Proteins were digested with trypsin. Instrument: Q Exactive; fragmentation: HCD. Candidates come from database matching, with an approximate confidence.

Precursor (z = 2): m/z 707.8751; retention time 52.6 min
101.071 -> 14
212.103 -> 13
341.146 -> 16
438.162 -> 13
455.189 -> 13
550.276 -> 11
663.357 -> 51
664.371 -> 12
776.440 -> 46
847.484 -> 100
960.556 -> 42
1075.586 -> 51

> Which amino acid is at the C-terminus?
The residue is arginine (R).

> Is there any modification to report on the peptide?
No reportable modification.

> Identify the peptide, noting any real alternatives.
1. NPQDIALLNNFR (prob. 99%)

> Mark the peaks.
Q immonium 101.071
b2 212.103
PQD internal 341.146
b4-NH3 438.162
b4 455.189
y4 550.276
y5 663.357
y6 776.440
y7 847.484
y8 960.556
y9 1075.586

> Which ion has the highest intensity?
Assignment for m/z 847.484: y7, i.e. the last 7 residues (ALLNNFR), charge 1+.